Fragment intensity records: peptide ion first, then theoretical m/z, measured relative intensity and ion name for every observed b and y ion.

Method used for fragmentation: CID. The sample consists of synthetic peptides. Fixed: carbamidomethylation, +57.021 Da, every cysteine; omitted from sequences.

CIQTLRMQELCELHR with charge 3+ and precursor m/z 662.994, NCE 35
<pre>
213.135|8 <y3(2+)>
274.122|64 <b2>
312.178|20 <y2>
357.671|39 <y5(2+)>
386.710|19 <b6(2+)>
402.181|35 <b3>
414.213|43 <y6(2+)>
425.262|39 <y3>
452.231|13 <b7(2+)>
503.228|34 <b4>
516.260|48 <b8(2+)>
542.764|64 <y8(2+)>
554.305|56 <y4>
580.781|91 <b9(2+)>
608.284|29 <y9(2+)>
616.312|18 <b5>
637.323|22 <b10(2+)>
686.335|113 <y10(2+)>
714.335|104 <y5>
717.339|15 <b11(2+)>
742.877|107 <y11(2+)>
772.413|36 <b6>
781.860|43 <b12(2+)>
793.401|278 <y12(2+)>
827.419|67 <y6>
838.402|28 <b13(2+)>
857.430|1000 <y13(2+)>
903.454|14 <b7>
906.931|91 <b14(2+)>
913.972|50 <y14(2+)>
956.462|45 <y7>
1031.512|11 <b8>
1084.520|27 <y8>
1160.555|43 <b9>
1215.561|4 <y9>
1273.639|13 <b10>
1675.796|1 <b13>
</pre>

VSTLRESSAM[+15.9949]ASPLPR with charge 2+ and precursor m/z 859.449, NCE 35
<pre>
272.172|612 <y2>
288.155|208 <b3>
385.256|107 <y3>
401.239|61 <b4>
429.729|62 <y8(2+)>
466.246|205 <b9(2+)>
473.245|115 <y9(2+)>
482.309|763 <y4>
539.763|252 <b10(2+)>
557.341|817 <b5>
569.341|448 <y5>
575.282|339 <b11(2+)>
581.282|101 <y11(2+)>
640.378|379 <y6>
659.333|374 <y12(2+)>
667.324|270 <b13(2+)>
686.383|780 <b6>
715.875|309 <y13(2+)>
766.398|466 <y14(2+)>
772.393|279 <b15(2+)>
773.415|216 <b7>
787.413|697 <y7>
809.914|1000 <y15(2+)>
931.484|231 <b9>
945.482|192 <y9>
1032.514|751 <y10>
1078.520|114 <b10>
1149.557|167 <b11>
1161.557|552 <y11>
1236.589|543 <b12>
1317.658|19 <y12>
1333.642|23 <b13>
1430.742|58 <y13>
1446.726|830 <b14>
1543.778|137 <b15>
</pre>

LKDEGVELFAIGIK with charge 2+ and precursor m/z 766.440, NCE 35
<pre>
242.186|76 <b2>
260.197|9 <y2>
317.218|112 <y3>
357.213|82 <b3>
381.250|5 <y7(2+)>
430.302|68 <y4>
442.740|6 <b8(2+)>
445.771|4 <y8(2+)>
486.256|87 <b4>
495.305|5 <y9(2+)>
501.340|137 <y5>
516.274|2 <b9(2+)>
543.277|36 <b5>
551.793|11 <b10(2+)>
608.335|4 <b11(2+)>
636.845|6 <b12(2+)>
642.346|196 <b6>
645.851|35 <y12(2+)>
648.408|236 <y6>
693.387|12 <b13(2+)>
709.898|361 <y13(2+)>
761.492|20 <y7>
771.388|10 <b7>
884.472|108 <b8>
890.535|548 <y8>
989.603|124 <y9>
1031.541|118 <b9>
1046.625|592 <y10>
1102.578|81 <b10>
1175.667|261 <y11>
1215.662|190 <b11>
1272.683|80 <b12>
1290.694|1000 <y12>
1385.767|103 <b13>
1418.789|3 <y13>
</pre>

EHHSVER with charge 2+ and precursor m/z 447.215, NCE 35
<pre>
175.119|216 <y1>
246.104|27 <b4(2+)>
267.109|504 <b2>
304.162|69 <y2>
314.164|152 <y5(2+)>
360.159|61 <b6(2+)>
382.694|348 <y6(2+)>
403.230|252 <y3>
404.168|264 <b3>
490.262|365 <y4>
491.200|96 <b4>
590.268|24 <b5>
627.321|1000 <y5>
719.311|179 <b6>
764.380|56 <y6>
</pre>

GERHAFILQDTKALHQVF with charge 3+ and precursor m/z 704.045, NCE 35
<pre>
240.619|5 <b4(2+)>
265.155|31 <y2>
276.138|17 <b5(2+)>
322.182|15 <y5(2+)>
343.172|33 <b3>
349.672|146 <b6(2+)>
393.213|65 <y3>
406.214|331 <b7(2+)>
421.748|9 <y7(2+)>
462.756|544 <b8(2+)>
472.272|112 <y8(2+)>
480.231|43 <b4>
526.785|282 <b9(2+)>
530.272|159 <y4>
551.268|116 <b5>
584.299|370 <b10(2+)>
593.814|46 <y10(2+)>
634.823|178 <b11(2+)>
643.356|917 <y5>
698.337|35 <b6>
714.393|35 <y6>
734.389|67 <b13(2+)>
780.433|44 <y13(2+)>
790.931|450 <b14(2+)>
811.421|315 <b7>
842.488|65 <y7>
859.460|1000 <b15(2+)>
884.481|37 <y15(2+)>
923.490|386 <b16(2+)>
924.505|378 <b8>
943.536|76 <y8>
962.531|9 <y16(2+)>
973.024|34 <b17(2+)>
1052.564|57 <b9>
1058.563|90 <y9>
1167.591|139 <b10>
1186.621|40 <y10>
1268.638|14 <b11>
1299.706|19 <y11>
1396.733|1 <b12>
1412.790|2 <y12>
1580.854|1 <b14>
</pre>

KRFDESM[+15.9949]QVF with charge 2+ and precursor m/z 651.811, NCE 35
<pre>
265.155|19 <y2>
285.203|32 <b2>
393.213|9 <y3>
432.272|15 <b3>
455.708|18 <b7(2+)>
519.737|205 <b8(2+)>
540.249|10 <y4>
547.299|253 <b4>
569.271|1000 <b9(2+)>
627.281|14 <y5>
676.341|88 <b5>
756.323|22 <y6>
763.373|21 <b6>
871.350|1 <y7>
910.409|55 <b7>
1018.419|8 <y8>
1038.467|43 <b8>
1137.536|10 <b9>
1174.520|15 <y9>
</pre>

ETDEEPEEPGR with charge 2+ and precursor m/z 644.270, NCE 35
<pre>
231.098|6 <b2>
232.140|7 <y2>
294.143|1 <y5(2+)>
329.193|398 <y3>
342.669|13 <y6(2+)>
346.124|11 <b3>
407.190|19 <y7(2+)>
458.236|103 <y4>
475.167|40 <b4>
529.225|17 <y9(2+)>
579.749|12 <y10(2+)>
587.278|56 <y5>
604.210|232 <b5>
684.331|1000 <y6>
701.262|8 <b6>
813.374|161 <y7>
830.305|21 <b7>
942.416|63 <y8>
959.348|169 <b8>
1056.400|3 <b9>
1057.443|47 <y9>
1113.422|5 <b10>
1158.491|4 <y10>
</pre>

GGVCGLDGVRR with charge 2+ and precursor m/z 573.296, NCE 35
<pre>
175.119|103 <y1>
214.119|29 <b3>
331.220|135 <y2>
358.214|9 <y6(2+)>
374.149|63 <b4>
386.725|50 <y7(2+)>
430.288|14 <y3>
431.171|30 <b5>
466.740|85 <y8(2+)>
487.310|1000 <y4>
516.274|125 <y9(2+)>
544.255|101 <b6>
602.337|41 <y5>
659.282|345 <b7>
715.421|15 <y6>
716.303|13 <b8>
772.442|25 <y7>
815.372|9 <b9>
932.473|3 <y8>
971.473|154 <b10>
</pre>

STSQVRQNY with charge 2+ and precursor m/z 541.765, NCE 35
<pre>
182.081|88 <y1>
189.087|143 <b2>
276.119|12 <b3>
296.124|171 <y2>
330.177|2 <b6(2+)>
340.180|10 <y5(2+)>
394.206|14 <b7(2+)>
404.178|117 <b4>
404.209|117 <y6(2+)>
424.183|154 <y3>
447.725|797 <y7(2+)>
451.228|809 <b8(2+)>
498.249|79 <y8(2+)>
503.246|387 <b5>
580.284|1000 <y4>
659.347|249 <b6>
679.352|430 <y5>
787.406|320 <b7>
807.411|173 <y6>
894.443|421 <y7>
901.449|141 <b8>
</pre>

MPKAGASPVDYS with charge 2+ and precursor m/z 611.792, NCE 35
<pre>
229.101|14 <b2>
269.113|262 <y2>
322.165|1 <b7(2+)>
357.195|74 <b3>
370.692|7 <b8(2+)>
384.140|49 <y3>
420.226|21 <b9(2+)>
428.233|47 <b4>
477.739|523 <b10(2+)>
483.209|15 <y4>
485.254|49 <b5>
546.272|404 <y11(2+)>
556.291|203 <b6>
559.271|1000 <b11(2+)>
580.261|406 <y5>
643.323|389 <b7>
667.293|132 <y6>
738.330|10 <y7>
740.376|12 <b8>
795.352|25 <y8>
839.444|447 <b9>
866.389|82 <y9>
954.471|713 <b10>
994.484|92 <y10>
1091.537|162 <y11>
1117.535|17 <b11>
</pre>

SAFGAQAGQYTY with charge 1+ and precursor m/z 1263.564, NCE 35
<pre>
363.166|1 <b4>
434.203|34 <b5>
446.192|23 <y3>
562.262|113 <b6>
574.251|23 <y4>
631.272|59 <y5>
633.299|229 <b7>
690.321|120 <b8>
702.309|195 <y6>
818.379|477 <b9>
830.368|211 <y7>
901.405|75 <y8>
958.427|159 <y9>
981.442|1000 <b10>
1082.490|745 <b11>
1105.495|489 <y10>
1176.532|6 <y11>
</pre>

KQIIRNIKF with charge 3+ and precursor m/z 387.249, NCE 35
<pre>
129.084|365 <b2(2+)>
166.086|615 <y1>
242.168|44 <b4(2+)>
257.161|13 <b2>
261.158|23 <y4(2+)>
294.181|64 <y2>
320.219|27 <b5(2+)>
407.265|13 <y3>
433.782|306 <b7(2+)>
452.292|601 <y7(2+)>
483.329|16 <b4>
497.830|555 <b8(2+)>
516.322|1000 <y8(2+)>
521.308|47 <y4>
639.430|4 <b5>
677.409|16 <y5>
753.473|12 <b6>
790.493|34 <y6>
866.557|160 <b7>
903.577|1 <y7>
</pre>

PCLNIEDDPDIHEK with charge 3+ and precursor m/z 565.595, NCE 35
<pre>
258.091|81 <b2>
263.653|27 <y4(2+)>
276.155|42 <y2>
321.166|4 <y5(2+)>
369.693|1000 <y6(2+)>
371.175|61 <b3>
413.214|80 <y3>
427.206|226 <y7(2+)>
484.720|314 <y8(2+)>
485.218|314 <b4>
526.298|70 <y4>
549.241|38 <y9(2+)>
598.302|324 <b5>
605.783|21 <y10(2+)>
641.325|112 <y5>
662.804|63 <y11(2+)>
710.314|147 <b12(2+)>
719.346|141 <y12(2+)>
727.344|100 <b6>
738.378|383 <y6>
774.835|91 <b13(2+)>
799.362|97 <y13(2+)>
842.371|165 <b7>
853.405|90 <y7>
957.398|332 <b8>
968.432|234 <y8>
1097.475|31 <y9>
1169.478|32 <b10>
1210.559|4 <y10>
1282.562|17 <b11>
1324.602|1 <y11>
</pre>

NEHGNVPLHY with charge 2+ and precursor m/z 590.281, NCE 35
<pre>
182.081|19 <y1>
244.093|14 <b2>
319.140|200 <y2>
326.146|5 <b6(2+)>
374.672|3 <b7(2+)>
381.152|92 <b3>
431.214|2 <b8(2+)>
432.224|25 <y3>
438.173|37 <b4>
468.738|1000 <y8(2+)>
499.744|880 <b9(2+)>
529.277|464 <y4>
533.259|55 <y9(2+)>
552.216|49 <b5>
628.345|47 <y5>
651.284|448 <b6>
742.388|37 <y6>
748.337|8 <b7>
799.410|256 <y7>
861.421|280 <b8>
936.469|77 <y8>
998.480|27 <b9>
1065.511|4 <y9>
</pre>